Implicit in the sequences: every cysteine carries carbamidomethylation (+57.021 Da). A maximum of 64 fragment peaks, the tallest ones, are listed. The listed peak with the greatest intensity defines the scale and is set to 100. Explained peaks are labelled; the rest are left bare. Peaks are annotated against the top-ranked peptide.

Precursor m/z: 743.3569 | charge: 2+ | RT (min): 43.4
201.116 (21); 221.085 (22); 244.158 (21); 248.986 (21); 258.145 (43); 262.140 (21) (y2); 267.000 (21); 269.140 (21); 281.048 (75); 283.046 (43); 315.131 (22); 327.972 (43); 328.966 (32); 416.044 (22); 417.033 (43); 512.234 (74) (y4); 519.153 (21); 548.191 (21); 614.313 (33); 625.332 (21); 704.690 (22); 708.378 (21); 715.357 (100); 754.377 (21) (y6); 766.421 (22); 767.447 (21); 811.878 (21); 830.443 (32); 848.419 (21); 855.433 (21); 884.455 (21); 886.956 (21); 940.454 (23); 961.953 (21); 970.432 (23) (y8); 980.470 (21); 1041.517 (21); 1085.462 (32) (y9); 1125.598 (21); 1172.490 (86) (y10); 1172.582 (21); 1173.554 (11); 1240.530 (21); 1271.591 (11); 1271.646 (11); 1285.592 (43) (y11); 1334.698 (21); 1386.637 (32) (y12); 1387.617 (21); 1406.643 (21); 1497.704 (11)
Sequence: VTLSDDTEISYDK (prob. 90%)
PTMs: none; Formula: C63H100N14O27; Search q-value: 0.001; From protein: Apoptosis-inducing factor 1, mitochondrial (aifm1, A0A8C7WGR4); Location: 390-402; Organism: Oncorhynchus mykiss; Measured neutral mass: 1484.699 Da; Order not fixed by the main ion series: D6-T7, E8-I9, S10-Y11, D12-K13

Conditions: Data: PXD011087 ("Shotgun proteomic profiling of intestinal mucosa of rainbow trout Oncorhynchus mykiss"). Organism of origin: Oncorhynchus mykiss. Experimental condition: material: posterior intestinal mucosa; treatment: Yersinia ruckeri biotype 1 (CSF007-82) bath exposure; time: 3 days post exposure; extract: FASP tryptic digest. The protease here was trypsin. What were the spectra measured on? TripleTOF 5600.